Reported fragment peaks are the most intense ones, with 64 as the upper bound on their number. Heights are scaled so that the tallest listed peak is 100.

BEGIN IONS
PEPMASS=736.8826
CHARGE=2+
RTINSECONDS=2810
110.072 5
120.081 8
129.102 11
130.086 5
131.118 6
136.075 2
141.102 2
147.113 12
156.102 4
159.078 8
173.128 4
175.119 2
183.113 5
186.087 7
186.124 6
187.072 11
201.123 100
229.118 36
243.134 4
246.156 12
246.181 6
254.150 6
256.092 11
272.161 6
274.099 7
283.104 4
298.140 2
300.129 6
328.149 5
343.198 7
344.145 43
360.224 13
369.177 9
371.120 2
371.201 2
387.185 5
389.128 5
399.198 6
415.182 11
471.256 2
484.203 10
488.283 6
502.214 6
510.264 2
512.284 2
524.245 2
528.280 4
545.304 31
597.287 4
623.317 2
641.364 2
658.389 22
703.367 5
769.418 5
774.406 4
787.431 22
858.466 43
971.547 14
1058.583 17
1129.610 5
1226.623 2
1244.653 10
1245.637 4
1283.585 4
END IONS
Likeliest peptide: DIDASLAELGQNVK
Match confidence: 0.99
Runners-up: none
Formula: C62H105N17O24; Precursor mass error: -0.8 ppm; Backbone bonds with an ion: 12 of 13; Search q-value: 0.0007; Precursor neutral mass: 1471.751 Da
Labelled peaks: 129.102 -> y_1-H2O; 130.086 -> y_1-NH3; 147.113 -> y_1; 159.078 -> internal-AS; 186.087 -> internal-GQ; 187.072 -> internal-DA; 201.123 -> a_2; 229.118 -> b_2; 243.134 -> internal-EL; 246.181 -> y_2; 254.150 -> internal-ASL-H2O; 272.161 -> internal-ASL; 300.129 -> internal-GQN; 343.198 -> y_3-NH3; 344.145 -> b_3; 360.224 -> y_3; 387.185 -> a_4; 399.198 -> internal-GQNV; 415.182 -> b_4; 471.256 -> y_4-NH3; 484.203 -> b_5-H2O; 488.283 -> y_4; 502.214 -> b_5; 528.280 -> y_5-NH3; 545.304 -> y_5; 597.287 -> b_6-H2O; 641.364 -> y_6-NH3; 658.389 -> y_6; 769.418 -> y_7-H2O; 787.431 -> y_7; 858.466 -> y_8; 971.547 -> y_9; 1058.583 -> y_10; 1244.653 -> y_12

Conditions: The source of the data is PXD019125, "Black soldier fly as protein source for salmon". The sample material stems from Salmo salar. Sample conditions: material: skin mucus; time: 7 weeks of feeding. Proteins were subjected to digestion with trypsin. Precursors were fragmented using HCD; instrument: Q Exactive.